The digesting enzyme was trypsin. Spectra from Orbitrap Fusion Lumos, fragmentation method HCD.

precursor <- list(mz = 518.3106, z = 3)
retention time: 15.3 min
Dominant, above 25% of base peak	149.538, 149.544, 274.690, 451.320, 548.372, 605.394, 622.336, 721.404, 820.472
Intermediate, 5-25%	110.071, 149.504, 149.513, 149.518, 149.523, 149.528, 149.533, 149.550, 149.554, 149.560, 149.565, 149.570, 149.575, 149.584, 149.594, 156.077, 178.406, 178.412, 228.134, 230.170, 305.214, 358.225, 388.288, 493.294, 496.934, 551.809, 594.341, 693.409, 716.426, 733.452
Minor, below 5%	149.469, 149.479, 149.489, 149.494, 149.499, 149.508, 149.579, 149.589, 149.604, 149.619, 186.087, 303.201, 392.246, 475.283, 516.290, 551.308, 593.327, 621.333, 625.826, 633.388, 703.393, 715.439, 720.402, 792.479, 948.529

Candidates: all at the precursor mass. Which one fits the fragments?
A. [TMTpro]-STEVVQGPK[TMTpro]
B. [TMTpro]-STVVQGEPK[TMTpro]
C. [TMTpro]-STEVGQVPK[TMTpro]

Candidate A: [TMTpro]-STEVVQGPK[TMTpro].

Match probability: 99%
What each peak is: y1 451.320, y2 548.372, y2++ 274.690, y3 605.394, y3++ 303.201, y4 733.452, b1 392.246, b2 493.294, b3 622.336, b4 721.404, b5 820.472, b6 948.529, y4-H2O 715.439, y4-NH3 716.426, b2-H2O 475.283, b4-H2O 703.393, a3 594.341, a4 693.409, a5 792.479, internal QG 186.087, internal VQ 228.134, tag ion 305.214